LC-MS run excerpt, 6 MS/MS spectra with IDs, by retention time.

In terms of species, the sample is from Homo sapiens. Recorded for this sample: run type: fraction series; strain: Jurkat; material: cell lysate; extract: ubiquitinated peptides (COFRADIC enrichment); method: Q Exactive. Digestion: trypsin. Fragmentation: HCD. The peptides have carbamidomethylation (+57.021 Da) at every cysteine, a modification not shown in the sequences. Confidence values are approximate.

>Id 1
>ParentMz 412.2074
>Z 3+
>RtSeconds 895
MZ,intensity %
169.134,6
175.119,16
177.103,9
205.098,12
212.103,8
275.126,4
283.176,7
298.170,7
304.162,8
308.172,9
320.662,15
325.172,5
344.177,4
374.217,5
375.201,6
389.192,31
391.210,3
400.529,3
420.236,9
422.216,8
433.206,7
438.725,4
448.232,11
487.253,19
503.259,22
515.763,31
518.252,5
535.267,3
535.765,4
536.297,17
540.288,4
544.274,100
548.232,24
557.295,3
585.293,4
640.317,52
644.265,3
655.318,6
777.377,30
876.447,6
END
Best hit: FGGPVHHQAQ[Deamidated]R
Confidence in the match: 0.95
Lower-ranked matches: FGGPVHHQ[Deamidated]AQR (0.05)
Mass error: +0.1 ppm; Organism: Homo sapiens
Matched peaks (top candidate): 544.274 y10^2; 640.317 y5; 515.763 y9^2; 389.192 y6^2; 777.377 y6; 503.259 y4; 487.253 y8^2; 175.119 y1; 320.662 y5^2; 205.098 b2; 177.103 a2; 212.103 int GGP; 304.162 y2; 876.447 y7; 375.201 y3; 325.172 y8^3; 344.177 y9^3; 275.126 int HH; 535.765 y10-NH3^2; 438.725 y7^2; 391.210 int GPVH

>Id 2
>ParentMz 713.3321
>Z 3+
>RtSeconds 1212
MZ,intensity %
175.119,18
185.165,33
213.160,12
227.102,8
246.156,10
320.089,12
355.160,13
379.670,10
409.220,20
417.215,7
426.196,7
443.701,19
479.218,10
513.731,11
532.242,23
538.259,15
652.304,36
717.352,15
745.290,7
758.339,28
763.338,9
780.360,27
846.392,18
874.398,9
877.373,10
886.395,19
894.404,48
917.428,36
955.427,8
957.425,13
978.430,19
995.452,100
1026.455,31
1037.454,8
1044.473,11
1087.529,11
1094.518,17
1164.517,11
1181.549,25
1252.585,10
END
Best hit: LVGM[Oxidation]DPEQASVTNQNEYAR
Confidence in the match: 0.99
Lower-ranked matches: none in contention
Mass error: -0.1 ppm; Organism: Homo sapiens
Matched peaks: 995.452 y8; 894.404 y7; 652.304 y5; 185.165 a2; 1026.455 b10-H2O; 758.339 b7; 780.360 y6; 1181.549 y10; 532.242 b5; 409.220 y3; 978.430 y8-NH3; 886.395 b8; 175.119 y1; 1094.518 y9; 538.259 y4; 355.160 int PEQ; 957.425 b9; 320.089 int GM[Oxidation]D; 213.160 b2; 1044.473 b10; 1164.517 y10-NH3; 1252.585 y11; 877.373 y7-NH3; 246.156 y2; 763.338 y6-NH3; 227.102 int PE; 426.196 int PEQA; 417.215 b4

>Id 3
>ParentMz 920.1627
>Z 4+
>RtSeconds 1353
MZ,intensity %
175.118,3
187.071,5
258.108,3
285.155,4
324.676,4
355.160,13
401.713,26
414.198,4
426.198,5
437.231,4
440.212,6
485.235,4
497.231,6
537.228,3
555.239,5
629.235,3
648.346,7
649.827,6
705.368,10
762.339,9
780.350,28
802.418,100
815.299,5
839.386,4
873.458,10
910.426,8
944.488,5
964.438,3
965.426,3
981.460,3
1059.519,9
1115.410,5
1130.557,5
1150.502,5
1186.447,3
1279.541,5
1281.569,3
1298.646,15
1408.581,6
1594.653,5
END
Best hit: VGPADDGPAPSGEEEGEGGGEAGGK[Carbamyl]EPAADAAPGPSAAFR
Confidence in the match: 0.90
Lower-ranked matches: none in contention
Mass error: +1.8 ppm; Organism: Homo sapiens
Matched peaks: 802.418 y8; 780.350 b9; 401.713 y8^2; 1298.646 y14; 355.160 int PAAD; 705.368 y7; 873.458 y9; 762.339 b9-H2O; 1059.519 y11; 648.346 y6; 497.231 int PAADAA; 1408.581 b15; 440.212 b5; 649.827 y14^2; 1130.557 y12; 944.488 y10; 1594.653 b17; 187.071 int AD; 1150.502 b13; 426.198 int PAADA; 555.239 b6; 1279.541 b14; 437.231 y9^2; 324.676 y6^2; 537.228 b6-H2O; 629.235 int PSGEEE; 175.118 y1; 964.438 b11; 258.108 int GEA

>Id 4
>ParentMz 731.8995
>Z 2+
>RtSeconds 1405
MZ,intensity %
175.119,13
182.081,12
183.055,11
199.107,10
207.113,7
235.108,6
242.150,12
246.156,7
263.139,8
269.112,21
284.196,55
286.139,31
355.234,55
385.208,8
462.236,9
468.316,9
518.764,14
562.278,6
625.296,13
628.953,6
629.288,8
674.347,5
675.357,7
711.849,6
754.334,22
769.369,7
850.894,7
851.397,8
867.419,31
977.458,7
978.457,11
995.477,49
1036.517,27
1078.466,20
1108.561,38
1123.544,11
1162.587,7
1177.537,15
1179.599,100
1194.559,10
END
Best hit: [Acetyl]-IKAIQLEYSEAR
Confidence in the match: 0.98
Lower-ranked matches: none in contention
Mass error: +1.2 ppm; Organism: Homo sapiens
Matched peaks: 1179.599 y10; 284.196 b2; 355.234 b3; 995.477 y8; 1108.561 y9; 867.419 y7; 754.334 y6; 175.119 y1; 625.296 y5; 242.150 int IQ; 978.457 y8-NH3; 468.316 b4; 246.156 y2; 977.458 y8-H2O

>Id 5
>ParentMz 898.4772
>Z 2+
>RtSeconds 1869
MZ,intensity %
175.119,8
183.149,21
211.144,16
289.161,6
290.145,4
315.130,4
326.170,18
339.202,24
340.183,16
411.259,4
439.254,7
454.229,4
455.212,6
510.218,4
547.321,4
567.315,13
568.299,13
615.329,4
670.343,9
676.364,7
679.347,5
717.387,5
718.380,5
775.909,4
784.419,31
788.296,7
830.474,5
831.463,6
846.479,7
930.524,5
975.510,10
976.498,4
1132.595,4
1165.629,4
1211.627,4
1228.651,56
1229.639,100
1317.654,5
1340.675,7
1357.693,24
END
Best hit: LDPIQPSDVLSLLDN[Deamidated]R
Confidence in the match: 0.99
Lower-ranked matches: none in contention
Mass error: +1.9 ppm; Organism: Homo sapiens
Matched peaks: 1229.639 y11; 784.419 y14^2; 1357.693 y12; 339.202 int PIQ; 183.149 int PI-CO; 326.170 b3; 211.144 int PI; 567.315 b5; 670.343 y12-H2O^2; 175.119 y1; 1340.675 y12-NH3; 439.254 b4; 831.463 y7; 930.524 y8; 718.380 y6; 679.347 y12^2; 1165.629 b11; 454.229 int DPIQ; 1211.627 y11-H2O; 411.259 a4; 775.909 y14-NH3^2; 290.145 y2; 615.329 y11^2; 1132.595 y10

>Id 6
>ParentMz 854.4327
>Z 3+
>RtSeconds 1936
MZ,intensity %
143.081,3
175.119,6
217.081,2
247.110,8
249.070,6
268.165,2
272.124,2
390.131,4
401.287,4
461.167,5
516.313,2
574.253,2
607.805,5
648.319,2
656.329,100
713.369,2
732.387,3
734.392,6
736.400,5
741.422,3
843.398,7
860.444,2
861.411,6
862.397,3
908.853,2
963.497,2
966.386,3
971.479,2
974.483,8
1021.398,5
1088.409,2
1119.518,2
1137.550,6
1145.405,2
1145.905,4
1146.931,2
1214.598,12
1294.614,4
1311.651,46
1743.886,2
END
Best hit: CLDAISSLLYLPPEQQTDDLLR isolated at M+1
Confidence in the match: 0.90
Lower-ranked matches: none in contention
Organism: Homo sapiens
Matched peaks: 656.329 y11^2; 1311.651 y11; 1214.598 y10; 175.119 y1; 607.805 y10^2; 1294.614 y11-NH3; 401.287 y3; 732.387 y6; 516.313 y4; 971.479 y8-NH3; 860.444 y7; 217.081 int TD